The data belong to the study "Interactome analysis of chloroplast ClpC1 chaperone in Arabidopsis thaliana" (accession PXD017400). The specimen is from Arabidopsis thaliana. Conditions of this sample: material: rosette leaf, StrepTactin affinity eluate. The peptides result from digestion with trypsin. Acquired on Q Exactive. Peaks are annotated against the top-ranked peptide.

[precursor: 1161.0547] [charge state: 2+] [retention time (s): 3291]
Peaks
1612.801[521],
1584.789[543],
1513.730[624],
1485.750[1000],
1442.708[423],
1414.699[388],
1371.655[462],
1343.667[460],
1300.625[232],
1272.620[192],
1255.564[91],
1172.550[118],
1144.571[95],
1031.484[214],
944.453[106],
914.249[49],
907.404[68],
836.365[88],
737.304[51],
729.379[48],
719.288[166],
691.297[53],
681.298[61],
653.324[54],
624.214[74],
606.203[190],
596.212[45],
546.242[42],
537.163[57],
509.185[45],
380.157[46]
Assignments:
653.324	y5
944.453	y7
1031.484	y8
1144.571	y9
1272.620	y10
1343.667	y11
1414.699	y12
1485.750	y13
1584.789	y14
509.185	b4
624.214	b5
737.304	b6
836.365	b7
907.404	b8
606.203	b5-H2O
719.288	b6-H2O
First choice: YTDES(+27.99)LVAAAQLSYQYISDR, about even, 55%; or (+27.99)-YTDESLVAAAQLSYQYISDR, less likely, 20%; or YT(+27.99)DESLVAAAQLSYQYISDR, less likely, 10%
These differ only in where the modification sits.
Source protein: Chaperone protein ClpC1, chloroplastic (CLPC1, Q9FI56) | Organism: Arabidopsis thaliana